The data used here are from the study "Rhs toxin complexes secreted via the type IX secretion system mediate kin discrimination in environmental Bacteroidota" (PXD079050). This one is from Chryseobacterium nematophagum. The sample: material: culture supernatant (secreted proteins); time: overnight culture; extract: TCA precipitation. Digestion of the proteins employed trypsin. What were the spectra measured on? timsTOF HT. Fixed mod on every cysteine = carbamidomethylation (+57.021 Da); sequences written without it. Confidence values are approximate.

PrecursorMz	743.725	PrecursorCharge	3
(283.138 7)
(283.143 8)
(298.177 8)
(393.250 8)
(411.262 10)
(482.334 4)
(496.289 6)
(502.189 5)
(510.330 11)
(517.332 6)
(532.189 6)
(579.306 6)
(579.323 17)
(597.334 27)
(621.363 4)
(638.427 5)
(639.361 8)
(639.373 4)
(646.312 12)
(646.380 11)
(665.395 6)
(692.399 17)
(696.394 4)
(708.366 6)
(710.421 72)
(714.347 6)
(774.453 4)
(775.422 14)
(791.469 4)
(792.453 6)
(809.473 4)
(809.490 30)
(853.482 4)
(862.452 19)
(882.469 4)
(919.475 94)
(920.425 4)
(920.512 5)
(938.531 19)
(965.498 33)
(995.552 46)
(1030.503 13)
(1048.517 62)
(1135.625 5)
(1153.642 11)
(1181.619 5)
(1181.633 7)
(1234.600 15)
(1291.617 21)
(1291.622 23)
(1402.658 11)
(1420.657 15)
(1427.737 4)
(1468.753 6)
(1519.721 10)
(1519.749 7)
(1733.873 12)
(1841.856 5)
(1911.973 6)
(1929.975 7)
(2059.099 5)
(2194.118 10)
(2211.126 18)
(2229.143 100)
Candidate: NGKPVTIVEGWEGSEEELKK (secure)
Bonds covered: 14 of 19
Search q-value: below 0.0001
Measured neutral mass: 2228.153 Da
Labelled peaks:
* 283.138 = b3-NH3
* 298.177 = PVT internal
* 411.262 = PVTI internal
* 496.289 = b5
* 510.330 = PVTIV internal
* 517.332 = y4
* 579.323 = b6-H2O
* 597.334 = b6
* 639.373 = PVTIVE internal
* 646.312 = y11++
* 646.380 = y5
* 710.421 = b7
* 775.422 = y6
* 809.490 = b8
* 862.452 = y7
* 919.475 = y8
* 920.512 = b9-H2O
* 938.531 = b9
* 965.498 = y17++
* 995.552 = b10
* 1030.503 = y9-H2O
* 1048.517 = y9
* 1153.642 = a11
* 1181.633 = b11
* 1234.600 = y10
* 1291.617 = y11
* 1402.658 = y12-H2O
* 1420.657 = y12
* 1519.721 = y13
* 1733.873 = y15
* 1841.856 = b17
* 1911.973 = y17-H2O
* 1929.975 = y17
* 2229.143 = precursor